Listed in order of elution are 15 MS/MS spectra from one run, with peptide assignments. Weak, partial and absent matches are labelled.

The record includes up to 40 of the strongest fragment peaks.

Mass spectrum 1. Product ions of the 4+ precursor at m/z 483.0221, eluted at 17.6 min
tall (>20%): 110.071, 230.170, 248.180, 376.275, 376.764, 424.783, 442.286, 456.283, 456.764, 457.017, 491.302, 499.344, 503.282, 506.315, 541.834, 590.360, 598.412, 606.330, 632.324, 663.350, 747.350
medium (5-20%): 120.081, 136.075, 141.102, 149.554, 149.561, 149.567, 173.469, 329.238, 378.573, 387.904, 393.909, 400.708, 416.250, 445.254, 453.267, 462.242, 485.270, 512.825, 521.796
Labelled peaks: [(376.275, "y1 +K[TMT6plex]"), (491.302, "y2 +D"), (424.783, "y3++ +K[TMT6plex]"), (506.315, "y4++ +Y"), (541.834, "y5++ +A"), (590.360, "y6++ +P"), (393.909, "y6+++"), (416.250, "b1 +[TMT6plex]-W"), (503.282, "b2 +S"), (632.324, "b3 +E"), (747.350, "b4 +D"), (485.270, "b2-H2O"), (136.075, "Y immonium"), (230.170, "intact tag")]
Candidate sequences:
#1 [TMT6plex]-WSEDPAYK[TMT6plex]DK[TMT6plex] via the M+3 peak 99%
Taxon: Chaetomium thermophilum
Order taken from the database: none

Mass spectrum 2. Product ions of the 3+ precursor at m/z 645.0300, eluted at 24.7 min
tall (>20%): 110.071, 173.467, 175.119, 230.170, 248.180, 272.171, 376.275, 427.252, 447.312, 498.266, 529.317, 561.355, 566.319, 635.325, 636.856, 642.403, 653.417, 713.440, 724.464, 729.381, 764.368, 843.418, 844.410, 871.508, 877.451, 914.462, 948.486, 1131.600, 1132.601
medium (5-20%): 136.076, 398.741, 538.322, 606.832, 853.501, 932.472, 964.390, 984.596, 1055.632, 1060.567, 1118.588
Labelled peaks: [(175.119, "y1 +R"), (272.171, "y2 +P"), (498.266, "y4 +PE"), (635.325, "y5 +H"), (764.368, "y6 +E"), (877.451, "y7 +I"), (948.486, "y8 +A"), (1118.588, "y10 +GL"), (529.317, "b3 +[TMT6plex]-DAL"), (642.403, "b4 +L"), (713.440, "b5 +A"), (871.508, "b7 +TG"), (984.596, "b8 +L"), (1055.632, "b9 +A"), (853.501, "b7-H2O"), (427.252, "int(LAIE)"), (110.071, "H immonium"), (230.170, "intact tag")]
Candidate sequences:
#1 [TMT6plex]-DALLATGLAIEHPEPR via the M+1 peak 99%
Taxon: Chaetomium thermophilum
Order taken from the database: D1-L3, P13-E14

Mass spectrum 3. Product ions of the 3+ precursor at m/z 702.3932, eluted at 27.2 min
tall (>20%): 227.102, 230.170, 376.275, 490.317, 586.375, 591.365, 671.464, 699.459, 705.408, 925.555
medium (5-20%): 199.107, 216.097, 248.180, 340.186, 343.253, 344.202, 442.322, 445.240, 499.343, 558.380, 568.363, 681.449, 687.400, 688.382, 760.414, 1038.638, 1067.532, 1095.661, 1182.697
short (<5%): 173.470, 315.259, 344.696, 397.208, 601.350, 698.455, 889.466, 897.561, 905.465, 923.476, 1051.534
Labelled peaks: [(376.275, "y1 +K[TMT6plex]"), (490.317, "y2 +N"), (591.365, "y3 +T"), (705.408, "y4 +N"), (923.476, "y5 +W[Dioxidation]"), (1067.532, "y7 +GS"), (343.253, "b1 +[TMT6plex]-L"), (442.322, "b2 +V"), (499.343, "b3 +G"), (586.375, "b4 +S"), (699.459, "b5 +I"), (925.555, "b7 +PE"), (1038.638, "b8 +L"), (1095.661, "b9 +G"), (1182.697, "b10 +S"), (687.400, "y4-H2O"), (688.382, "y4-NH3"), (344.202, "y4-H2O++"), (344.696, "y4-NH3++"), (905.465, "y5-H2O"), (568.363, "b4-H2O"), (681.449, "b5-H2O"), (315.259, "a1"), (558.380, "a4"), (671.464, "a5"), (897.561, "a7"), (199.107, "int(PE-CO)"), (216.097, "int(NT)"), (227.102, "int(PE)"), (340.186, "int(IPE)"), (397.208, "int(PELG)"), (230.170, "intact tag")]
Candidate sequences:
#1 [TMT6plex]-LVGSIPELGSW[Dioxidation]NTNK[TMT6plex] 90%
Precursor error: +0.4 ppm
Taxon: Chaetomium thermophilum
Order taken from the database: P6-E7

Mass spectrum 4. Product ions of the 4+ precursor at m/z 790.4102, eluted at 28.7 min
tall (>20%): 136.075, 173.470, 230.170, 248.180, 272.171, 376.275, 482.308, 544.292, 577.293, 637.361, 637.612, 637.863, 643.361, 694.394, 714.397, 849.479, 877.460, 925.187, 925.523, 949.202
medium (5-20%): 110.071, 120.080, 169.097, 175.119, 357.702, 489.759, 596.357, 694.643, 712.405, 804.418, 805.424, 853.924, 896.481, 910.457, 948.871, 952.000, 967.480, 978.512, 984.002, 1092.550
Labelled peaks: [(175.119, "y1 +R"), (272.171, "y2 +P"), (482.308, "y4 +PI"), (853.924, "y14++"), (984.002, "y16++ +FL"), (544.292, "b3 +[TMT6plex]-AEN"), (643.361, "b4 +V"), (714.397, "b5 +A"), (877.460, "b6 +Y"), (978.512, "b7 +T"), (1092.550, "b8 +N"), (952.000, "y16-CH4SO++"), (110.071, "H immonium"), (120.080, "F immonium"), (136.075, "Y immonium"), (230.170, "intact tag")]
Candidate sequences:
#1 [TMT6plex]-AENVAYTNVFLGLHQDLM[Oxidation]YHNPIPR via the M+1 peak 99%
Taxon: Chaetomium thermophilum
Order taken from the database: A1-N3, F10-L11, G12-N21, P22-I23

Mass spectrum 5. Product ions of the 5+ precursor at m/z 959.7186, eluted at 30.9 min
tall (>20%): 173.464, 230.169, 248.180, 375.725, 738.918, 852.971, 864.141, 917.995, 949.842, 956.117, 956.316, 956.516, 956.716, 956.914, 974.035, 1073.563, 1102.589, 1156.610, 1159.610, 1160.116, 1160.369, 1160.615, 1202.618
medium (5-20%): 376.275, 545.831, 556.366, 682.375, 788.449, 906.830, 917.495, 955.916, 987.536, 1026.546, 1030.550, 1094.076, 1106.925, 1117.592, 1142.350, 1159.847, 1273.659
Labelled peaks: [(376.275, "y1 +K[TMT6plex]"), (375.725, "y5++"), (955.916, "prec-H2O^5"), (956.117, "prec-NH3^5"), (230.169, "intact tag"), (956.316, "prec-NH3^5 M+1"), (956.516, "prec-NH3^5 M+2"), (956.716, "prec-NH3^5 M+3")]
Candidate sequences:
#1 [TMT6plex]-VLHGAFM[Oxidation]DIIWLQRDLGLYIVGLFDTYYASDVLGYPGK[TMT6plex] via the M+1 peak 45%

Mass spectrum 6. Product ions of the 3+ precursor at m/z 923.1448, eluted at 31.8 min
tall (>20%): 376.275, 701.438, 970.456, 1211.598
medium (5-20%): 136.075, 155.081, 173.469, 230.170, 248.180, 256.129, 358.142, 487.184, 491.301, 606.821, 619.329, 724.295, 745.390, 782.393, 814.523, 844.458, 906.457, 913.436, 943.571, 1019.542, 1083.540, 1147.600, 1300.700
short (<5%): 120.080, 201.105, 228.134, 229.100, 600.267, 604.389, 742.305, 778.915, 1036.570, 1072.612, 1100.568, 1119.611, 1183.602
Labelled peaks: [(376.275, "y1 +K[TMT6plex]"), (491.301, "y2 +D"), (604.389, "y3 +I"), (701.438, "y4 +P"), (814.523, "y5 +I"), (943.571, "y6 +E"), (1072.612, "y7 +E"), (1300.700, "y9 +PM"), (619.329, "b3 +[TMT6plex]-M[Oxidation]LE"), (782.393, "b4 +Y"), (913.436, "b5 +M"), (970.456, "b6 +G"), (1083.540, "b7 +L"), (1211.598, "b8 +Q"), (906.457, "b6-CH4SO"), (1019.542, "b7-CH4SO"), (1147.600, "b8-CH4SO"), (1183.602, "a8"), (155.081, "int(PG)"), (201.105, "int(PM-CO)"), (229.100, "int(PM)"), (256.129, "int(PGT)"), (358.142, "int(PME)"), (487.184, "int(PMEE)"), (600.267, "int(PMEEI)"), (136.075, "Y immonium"), (230.170, "intact tag")]
Candidate sequences:
#1 [TMT6plex]-M[Oxidation]LEYMGLQPGTPMEEIPIDK[TMT6plex] via the M+1 peak 99%
Taxon: Chaetomium thermophilum
Order taken from the database: M1-E3, P9-T11, P12-M13

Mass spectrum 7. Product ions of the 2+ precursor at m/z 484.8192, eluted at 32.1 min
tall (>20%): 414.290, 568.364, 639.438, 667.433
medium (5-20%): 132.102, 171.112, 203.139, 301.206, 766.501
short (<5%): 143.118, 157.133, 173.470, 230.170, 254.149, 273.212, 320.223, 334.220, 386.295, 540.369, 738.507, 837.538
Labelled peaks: [(132.102, "y1 +L"), (203.139, "y2 +A"), (301.206, "b1 +[TMT6plex]-A"), (414.290, "b2 +L"), (568.364, "b4 +PG"), (667.433, "b5 +V"), (766.501, "b6 +V"), (837.538, "b7 +A"), (273.212, "a1"), (386.295, "a2"), (540.369, "a4"), (639.438, "a5"), (738.507, "a6"), (143.118, "int(VA-CO)"), (171.112, "int(VA)"), (254.149, "int(PGV)"), (230.170, "intact tag")]
Candidate sequences:
#1 [TMT6plex]-ALPGVVAL 99%
Precursor error: -3.2 ppm
Taxon: Chaetomium thermophilum
Order taken from the database: P3-G4

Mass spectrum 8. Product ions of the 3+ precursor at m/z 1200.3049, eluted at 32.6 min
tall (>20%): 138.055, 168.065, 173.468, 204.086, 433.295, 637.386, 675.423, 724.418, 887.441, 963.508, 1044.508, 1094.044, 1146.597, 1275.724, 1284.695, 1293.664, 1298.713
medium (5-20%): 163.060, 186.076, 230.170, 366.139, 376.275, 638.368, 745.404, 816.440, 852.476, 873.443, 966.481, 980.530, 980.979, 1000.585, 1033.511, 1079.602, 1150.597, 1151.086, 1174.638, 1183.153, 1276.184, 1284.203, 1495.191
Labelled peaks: [(376.275, "y1 +K[TMT6plex]"), (675.423, "y4 +PTT"), (1000.585, "y7 +PLD"), (1298.713, "y11"), (745.404, "b6"), (816.440, "b7 +A"), (963.508, "b8 +F"), (887.441, "b15++"), (1044.508, "b17++ +WQ"), (1094.044, "b18++ +V"), (230.170, "intact tag")]
Candidate sequences:
#1 [TMT6plex]-AATSGQAFPQSVFDHWQVLPGGSPLDPTTK[TMT6plex] via the M+1 peak 90%
Taxon: Chaetomium thermophilum
Order taken from the database: A1-Q6, P9-H15, W16-Q17, P20-S23, P24-D26, P27-T29

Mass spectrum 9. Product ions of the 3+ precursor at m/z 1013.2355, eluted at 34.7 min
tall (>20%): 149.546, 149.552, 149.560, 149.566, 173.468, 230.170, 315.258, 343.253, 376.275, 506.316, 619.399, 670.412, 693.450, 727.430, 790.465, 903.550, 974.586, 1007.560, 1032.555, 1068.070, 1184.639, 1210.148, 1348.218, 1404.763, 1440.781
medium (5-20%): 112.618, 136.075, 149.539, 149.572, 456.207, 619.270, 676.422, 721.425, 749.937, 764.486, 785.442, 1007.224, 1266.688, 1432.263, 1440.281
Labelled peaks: [(376.275, "y1 +K[TMT6plex]"), (670.412, "y3 +FF"), (785.442, "y4 +D"), (721.425, "y7++ +E[Carbamidomethyl]LK[TMT6plex]"), (749.937, "y8++ +G"), (1032.555, "y13++"), (1068.070, "y14++ +A"), (1210.148, "y17++ +GNL"), (1266.688, "y18++ +I"), (1348.218, "y19++ +Y"), (343.253, "b1 +[TMT6plex]-L"), (506.316, "b2 +Y"), (619.399, "b3 +I"), (676.422, "b4 +G"), (790.465, "b5 +N"), (903.550, "b6 +L"), (974.586, "b7 +A"), (1184.639, "b17++"), (315.258, "a1"), (1007.224, "prec-H2O+++"), (1007.560, "prec-NH3+++"), (136.075, "Y immonium"), (230.170, "intact tag")]
Candidate sequences:
#1 [TMT6plex]-LYIGNLAYATTEGE[Carbamidomethyl]LK[TMT6plex]DFFK[TMT6plex] 40%
#2 [TMT6plex]-LYIGNLAYATTE[Carbamidomethyl]GELK[TMT6plex]DFFK[TMT6plex] 25%
The peaks do not settle the modification site.

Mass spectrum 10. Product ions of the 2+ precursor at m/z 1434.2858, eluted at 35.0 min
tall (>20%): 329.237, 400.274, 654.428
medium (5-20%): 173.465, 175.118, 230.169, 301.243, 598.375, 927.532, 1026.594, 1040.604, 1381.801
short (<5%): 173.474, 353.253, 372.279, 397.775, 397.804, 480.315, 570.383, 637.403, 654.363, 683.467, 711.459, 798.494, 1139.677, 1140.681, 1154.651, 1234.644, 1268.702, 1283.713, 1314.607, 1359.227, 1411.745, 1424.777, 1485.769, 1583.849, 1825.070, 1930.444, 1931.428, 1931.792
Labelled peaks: [(175.118, "y1 +R"), (654.428, "y6"), (1040.604, "y10"), (1139.677, "y11 +V"), (1268.702, "y12 +E"), (1381.801, "y13 +L"), (1583.849, "y15 +SD"), (329.237, "b1 +[TMT6plex]-V"), (400.274, "b2 +A"), (598.375, "b4 +PT"), (711.459, "b5 +L"), (798.494, "b6 +S"), (927.532, "b7 +E"), (1026.594, "b8 +V"), (1154.651, "b9 +Q"), (1283.713, "b10 +E"), (1485.769, "b12 +SD"), (637.403, "y6-NH3"), (301.243, "a1"), (372.279, "a2"), (570.383, "a4"), (683.467, "a5"), (1424.777, "prec-H2O++"), (480.315, "int(PLGLV)"), (230.169, "intact tag"), (1140.681, "y11 M+1")]
Candidate sequences:
#1 [TMT6plex]-VAPTLSEVQESDLEVLTGDPLGLVR via the M+1 peak 99%
Taxon: Chaetomium thermophilum
Order taken from the database: P3-T4, S11-D12, L16-D19, P20-V24

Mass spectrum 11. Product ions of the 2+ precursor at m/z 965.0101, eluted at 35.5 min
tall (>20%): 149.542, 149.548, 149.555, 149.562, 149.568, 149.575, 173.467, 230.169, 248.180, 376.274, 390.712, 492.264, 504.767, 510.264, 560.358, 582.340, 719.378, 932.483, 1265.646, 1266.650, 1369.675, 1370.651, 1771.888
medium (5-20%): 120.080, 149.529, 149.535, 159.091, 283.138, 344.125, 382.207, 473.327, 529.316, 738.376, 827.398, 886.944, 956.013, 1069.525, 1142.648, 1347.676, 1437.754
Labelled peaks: [(376.274, "y1 +K[TMT6plex]"), (473.327, "y2 +P"), (560.358, "y3 +S"), (1437.754, "y10"), (719.378, "y10++"), (492.264, "b2 +[TMT6plex]-FD"), (120.080, "F immonium"), (230.169, "intact tag")]
Candidate sequences:
#1 [TMT6plex]-FDLYFLGFDSPK[TMT6plex] + a sodium ion in place of a proton (+21.982 Da) (site open) 40%

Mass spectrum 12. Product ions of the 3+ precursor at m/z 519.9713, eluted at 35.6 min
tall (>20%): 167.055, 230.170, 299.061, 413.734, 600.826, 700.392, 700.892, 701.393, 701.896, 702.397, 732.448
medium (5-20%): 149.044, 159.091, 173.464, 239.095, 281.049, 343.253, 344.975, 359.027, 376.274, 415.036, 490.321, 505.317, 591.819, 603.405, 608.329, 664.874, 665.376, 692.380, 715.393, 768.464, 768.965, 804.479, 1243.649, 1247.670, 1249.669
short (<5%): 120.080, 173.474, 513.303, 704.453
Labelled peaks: [(376.274, "y1 +K[TMT6plex]"), (413.734, "y4++ +WIE[Cation:Na]"), (608.329, "y7++ +FLE"), (343.253, "b1 +[TMT6plex]-L"), (490.321, "b2 +F"), (603.405, "b3 +L"), (732.448, "b4 +E"), (704.453, "a4"), (120.080, "F immonium"), (159.091, "W immonium"), (230.170, "intact tag")]
Candidate sequences:
#1 [TMT6plex]-LFLEWIEK[TMT6plex] and a sodium ion in place of a proton (+21.982 Da), position not fixed by the fragments 90%
Taxon: Chaetomium thermophilum

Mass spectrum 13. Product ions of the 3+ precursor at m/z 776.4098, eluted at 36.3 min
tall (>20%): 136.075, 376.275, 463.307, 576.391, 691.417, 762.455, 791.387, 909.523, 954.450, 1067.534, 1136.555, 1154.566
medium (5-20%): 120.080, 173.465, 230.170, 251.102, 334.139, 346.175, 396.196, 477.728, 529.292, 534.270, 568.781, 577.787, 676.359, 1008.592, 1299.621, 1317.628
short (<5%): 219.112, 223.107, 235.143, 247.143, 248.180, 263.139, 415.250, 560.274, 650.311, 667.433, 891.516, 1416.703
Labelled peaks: [(376.275, "y1 +K[TMT6plex]"), (463.307, "y2 +S"), (576.391, "y3 +L"), (691.417, "y4 +D"), (762.455, "y5 +A"), (909.523, "y6 +F"), (1008.592, "y7 +V"), (415.250, "b2 +[TMT6plex]-NA"), (529.292, "b3 +N"), (676.359, "b4 +F"), (791.387, "b5 +D"), (954.450, "b6 +Y"), (1067.534, "b7 +L"), (1154.566, "b8 +S"), (1317.628, "b9 +Y"), (1416.703, "b10 +V"), (891.516, "y6-H2O"), (1136.555, "b8-H2O"), (1299.621, "b9-H2O"), (219.112, "int(FA)"), (223.107, "int(SY-CO)"), (235.143, "int(YV-CO)"), (247.143, "int(VF)"), (251.102, "int(SY)"), (263.139, "int(YV)"), (334.139, "int(FAD)"), (120.080, "F immonium"), (136.075, "Y immonium"), (230.170, "intact tag")]
Candidate sequences:
#1 [TMT6plex]-NANFDYLSYVFADLSK[TMT6plex] via the M+2 peak 99%
Taxon: Chaetomium thermophilum
Order taken from the database: N1-A2

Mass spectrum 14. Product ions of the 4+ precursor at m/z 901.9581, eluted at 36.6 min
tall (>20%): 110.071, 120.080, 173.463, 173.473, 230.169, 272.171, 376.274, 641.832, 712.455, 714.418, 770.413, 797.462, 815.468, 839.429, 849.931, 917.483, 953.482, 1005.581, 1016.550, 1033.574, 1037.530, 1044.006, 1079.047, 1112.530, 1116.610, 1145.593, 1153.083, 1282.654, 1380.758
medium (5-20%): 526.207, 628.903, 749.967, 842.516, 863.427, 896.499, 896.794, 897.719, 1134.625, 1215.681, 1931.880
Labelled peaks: [(272.171, "y2 +PR"), (770.413, "y6"), (917.483, "y7 +F"), (1016.550, "y8 +V"), (1145.593, "y9 +E"), (1282.654, "y10 +H"), (641.832, "y10++"), (849.931, "y14++"), (1044.006, "y17++ +C[Carbamidomethyl]ID"), (1112.530, "y18++ +H"), (714.418, "b4"), (815.468, "b5 +T"), (1033.574, "b7 +FA"), (1134.625, "b8 +T"), (1380.758, "b10 +VF"), (839.429, "b12++ +HC[Carbamidomethyl]"), (953.482, "b14++ +ID"), (1037.530, "b16++ +PA"), (863.427, "b20+++"), (797.462, "b5-H2O"), (1116.610, "b8-H2O"), (1215.681, "b9-H2O"), (1079.047, "b17-H2O++"), (1005.581, "a7"), (526.207, "int(HC[Carbamidomethyl]ID)"), (110.071, "H immonium"), (120.080, "F immonium"), (230.169, "intact tag")]
Candidate sequences:
#1 [TMT6plex]-ELLETFATVFHC[Carbamidomethyl]IDPATFHEVFQQEIPR via the M+1 peak 99%
Taxon: Chaetomium thermophilum
Order taken from the database: E1-E4, F6-A7, V9-F10, I13-D14, P15-A16, T17-F18, Q23-I26, P27-R28

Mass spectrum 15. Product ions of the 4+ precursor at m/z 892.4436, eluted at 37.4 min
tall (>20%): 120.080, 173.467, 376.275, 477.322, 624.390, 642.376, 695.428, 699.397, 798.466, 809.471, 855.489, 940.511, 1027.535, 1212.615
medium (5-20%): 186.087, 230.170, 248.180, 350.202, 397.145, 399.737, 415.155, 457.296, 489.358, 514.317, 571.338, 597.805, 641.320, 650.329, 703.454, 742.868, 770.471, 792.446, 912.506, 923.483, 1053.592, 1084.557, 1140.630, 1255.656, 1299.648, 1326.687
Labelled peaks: [(376.275, "y1 +K[TMT6plex]"), (477.322, "y2 +T"), (624.390, "y3 +F"), (695.428, "y4 +A"), (809.471, "y5 +N"), (457.296, "b3 +[TMT6plex]-GGL"), (514.317, "b4 +G"), (571.338, "b5 +G"), (642.376, "b6 +A"), (699.397, "b7 +G"), (798.466, "b8 +V"), (855.489, "b9 +G"), (912.506, "b10 +G"), (1027.535, "b11 +D"), (1084.557, "b12 +G"), (1212.615, "b13 +Q"), (1299.648, "b14 +S"), (792.446, "y5-NH3"), (770.471, "a8"), (186.087, "int(GQ)"), (120.080, "F immonium"), (230.170, "intact tag")]
Candidate sequences:
#1 [TMT6plex]-GGLGGAGVGGDGQSQGGSVFDSFADSLM[Oxidation]NAFTK[TMT6plex] via the M+1 peak 90%
Taxon: Chaetomium thermophilum
Order taken from the database: G1-L3, Q15-M28

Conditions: The sample originates from Thermochaetoides thermophila. Sample conditions: strain: CGMCC 3.17990; material: mycelium; medium: CCM medium; time: 3 days growth; temperature: 30, 50 and 55 °C mixed in one TMT set; fraction: 15. Proteolytic enzyme: trypsin. How were the spectra acquired? On Q Exactive Plus, using HCD.